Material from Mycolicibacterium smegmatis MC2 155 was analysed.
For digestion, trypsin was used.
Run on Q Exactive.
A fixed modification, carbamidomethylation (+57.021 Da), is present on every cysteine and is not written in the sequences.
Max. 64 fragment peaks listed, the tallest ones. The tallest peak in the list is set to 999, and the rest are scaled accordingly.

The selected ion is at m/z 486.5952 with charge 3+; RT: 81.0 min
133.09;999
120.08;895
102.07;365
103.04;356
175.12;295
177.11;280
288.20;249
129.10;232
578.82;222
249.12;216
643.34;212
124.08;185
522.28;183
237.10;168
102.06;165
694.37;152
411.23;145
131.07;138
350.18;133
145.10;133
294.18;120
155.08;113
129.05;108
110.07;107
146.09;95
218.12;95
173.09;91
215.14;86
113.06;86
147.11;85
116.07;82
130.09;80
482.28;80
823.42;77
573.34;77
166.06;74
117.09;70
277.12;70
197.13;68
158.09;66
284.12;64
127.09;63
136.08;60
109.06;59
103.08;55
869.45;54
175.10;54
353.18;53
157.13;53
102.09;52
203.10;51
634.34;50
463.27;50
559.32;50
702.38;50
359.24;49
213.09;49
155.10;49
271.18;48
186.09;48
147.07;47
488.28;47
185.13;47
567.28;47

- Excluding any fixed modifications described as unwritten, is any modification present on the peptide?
  The answer is no.

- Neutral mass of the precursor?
  Take the m/z, subtract 1.00728, multiply what remains by 3, and you get 1456.764 Da.

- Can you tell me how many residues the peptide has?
  It contains 13 residues.

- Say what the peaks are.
  m/z 102.06: E immonium
m/z 145.10: a2
m/z 155.08: b2-H2O
m/z 158.09: y1-NH3
m/z 173.09: b2
m/z 175.12: y1
m/z 271.18: y2-NH3
m/z 284.12: b3-H2O
m/z 288.20: y2
m/z 522.28: y9++
m/z 573.34: y5
m/z 578.82: y10++
m/z 634.34: y11-H2O++
m/z 643.34: y11++
m/z 702.38: y6

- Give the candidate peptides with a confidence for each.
  1) ATELANREGVEIR, probability 99%

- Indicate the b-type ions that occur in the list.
  b2.